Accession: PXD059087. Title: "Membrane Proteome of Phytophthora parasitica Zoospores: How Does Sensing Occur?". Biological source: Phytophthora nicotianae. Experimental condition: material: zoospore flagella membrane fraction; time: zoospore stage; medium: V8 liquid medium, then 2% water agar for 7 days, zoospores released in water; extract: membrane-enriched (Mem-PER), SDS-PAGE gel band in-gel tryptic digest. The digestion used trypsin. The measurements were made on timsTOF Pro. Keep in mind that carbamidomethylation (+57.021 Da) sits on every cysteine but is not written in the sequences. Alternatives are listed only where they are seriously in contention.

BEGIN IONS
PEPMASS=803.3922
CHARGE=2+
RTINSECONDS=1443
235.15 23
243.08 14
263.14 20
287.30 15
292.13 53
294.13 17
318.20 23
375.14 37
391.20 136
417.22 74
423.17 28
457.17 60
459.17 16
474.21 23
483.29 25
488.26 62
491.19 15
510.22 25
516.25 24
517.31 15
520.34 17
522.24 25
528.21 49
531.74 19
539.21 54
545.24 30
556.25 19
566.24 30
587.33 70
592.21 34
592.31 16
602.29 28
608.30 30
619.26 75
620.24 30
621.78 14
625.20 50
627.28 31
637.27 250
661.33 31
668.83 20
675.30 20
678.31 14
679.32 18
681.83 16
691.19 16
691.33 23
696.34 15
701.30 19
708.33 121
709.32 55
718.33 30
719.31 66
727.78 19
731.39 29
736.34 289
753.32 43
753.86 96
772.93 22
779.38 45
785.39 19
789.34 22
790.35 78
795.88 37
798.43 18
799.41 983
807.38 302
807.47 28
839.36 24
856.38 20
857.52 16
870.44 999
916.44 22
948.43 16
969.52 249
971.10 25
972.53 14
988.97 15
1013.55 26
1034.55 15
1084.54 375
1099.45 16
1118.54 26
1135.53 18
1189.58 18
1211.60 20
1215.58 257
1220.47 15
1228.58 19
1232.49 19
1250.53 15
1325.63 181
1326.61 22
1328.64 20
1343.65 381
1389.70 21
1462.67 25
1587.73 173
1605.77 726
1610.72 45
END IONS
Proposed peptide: VYQMDVAPDVAGANR (confident, 99%)
Mods: none; Theoretical neutral mass: 1604.7617 Da; Error: +5.1 ppm; Intensity explained: 77%; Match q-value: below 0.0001; Stretches of unproven order: P8-D9, G12-R15
Identified fragments:
y4 417.22
y5 +A 488.26
y6 +V 587.33
y8 +PD 799.41
y9 +A 870.44
y10 +V 969.52
y11 +D 1084.54
y12 +M 1215.58
y12++ 608.30
y13 +Q 1343.65
y14++ +Y 753.86
b2 +VY 263.14
b3 +Q 391.20
b4 +M 522.24
b5 +D 637.27
b6 +V 736.34
b7 +A 807.38
b10 +PDV 1118.54
b11 +A 1189.58
y13-H2O 1325.63
y13-NH3 1326.61
b5-H2O 619.26
b5-NH3 620.24
b6-H2O 718.33
b6-NH3 719.31
b7-NH3 790.35
b12-H2O 1228.58
a2 235.15
a7 779.38
precursor 1605.77
internal-YQ 292.13
internal-QMD 375.14
internal-YQM 423.17
internal-QMDV 474.21